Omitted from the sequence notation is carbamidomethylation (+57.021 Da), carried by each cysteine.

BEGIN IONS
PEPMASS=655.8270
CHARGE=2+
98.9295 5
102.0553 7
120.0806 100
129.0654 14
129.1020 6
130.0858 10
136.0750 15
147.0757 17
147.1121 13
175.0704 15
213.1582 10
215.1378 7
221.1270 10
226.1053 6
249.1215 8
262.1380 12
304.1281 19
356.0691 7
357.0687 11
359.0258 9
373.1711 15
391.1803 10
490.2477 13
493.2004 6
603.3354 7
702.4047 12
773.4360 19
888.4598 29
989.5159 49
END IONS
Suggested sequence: SSFTDAVLVEDK
Match confidence: fairly high
Alternative assignments: SSFTDAVIVEDK [very low]
I/L variants: identical fragment masses.
Theoretical neutral mass: 1309.6402 Da | Explained intensity: 83% | Bonds covered: 10 of 11 | Precursor neutral mass: 1309.639 Da
Fragment ions, assuming the first: y1 147.1121, y2 262.1380, y3 391.1803, y4 490.2477, y5 603.3354, y6 702.4047, y7 773.4360, y8 888.4598, y9 989.5159, b2 175.0704, y1-H2O 129.1020, y1-NH3 130.0858, y3-H2O 373.1711, b3-H2O 304.1281, a2 147.0757, int VL 213.1582, int FT-CO 221.1270, int FT 249.1215, Imm-E 102.0553, Imm-F 120.0806

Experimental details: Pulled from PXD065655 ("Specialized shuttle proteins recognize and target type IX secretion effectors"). Species: Flavobacterium johnsoniae. Conditions of this sample: strain: CJ1827 (streptomycin-resistant derivative of ATCC 17061); material: cell lysate; medium: Casitone Yeast Extract (CYE); extract: anti-GFP co-immunoprecipitation after DSSO cross-linking. Protein cleavage by trypsin. The data come from Q Exactive Plus. Processing: isotope clusters collapsed and converted to charge 1; other peaks left as measured.